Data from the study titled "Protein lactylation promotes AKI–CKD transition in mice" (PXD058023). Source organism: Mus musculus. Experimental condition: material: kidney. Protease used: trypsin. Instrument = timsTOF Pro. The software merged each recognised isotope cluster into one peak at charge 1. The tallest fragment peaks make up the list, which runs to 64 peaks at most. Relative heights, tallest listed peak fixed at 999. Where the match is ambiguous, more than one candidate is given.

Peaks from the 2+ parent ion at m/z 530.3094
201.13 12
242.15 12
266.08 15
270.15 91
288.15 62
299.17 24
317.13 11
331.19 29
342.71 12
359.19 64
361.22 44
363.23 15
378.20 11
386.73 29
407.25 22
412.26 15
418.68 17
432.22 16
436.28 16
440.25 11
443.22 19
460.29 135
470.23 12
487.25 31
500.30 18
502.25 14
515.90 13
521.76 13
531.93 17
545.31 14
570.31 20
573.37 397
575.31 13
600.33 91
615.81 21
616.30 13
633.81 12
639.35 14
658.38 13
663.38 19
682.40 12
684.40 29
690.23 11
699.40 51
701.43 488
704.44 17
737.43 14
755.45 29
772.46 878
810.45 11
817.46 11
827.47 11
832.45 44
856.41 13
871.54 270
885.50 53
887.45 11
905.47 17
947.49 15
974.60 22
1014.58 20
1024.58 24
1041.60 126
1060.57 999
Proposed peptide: STVAQLVK(+58.01)R
Probability correct: 75%
Competing matches: none found
Observed mass: 1058.604 Da
Fragment assignments:
b3-H2O	270.15
b3	288.15
int VAQ	299.17
a4	331.19
y5-NH3(2+)	342.71
b4	359.19
y2	361.22
y6(2+)	386.73
y7(2+)	436.28
y3	460.29
b5-NH3	470.23
b5	487.25
y4	573.37
b6	600.33
y5-NH3	684.40
b7	699.40
y5	701.43
y6-NH3	755.45
y6	772.46
y7	871.54
b8	885.50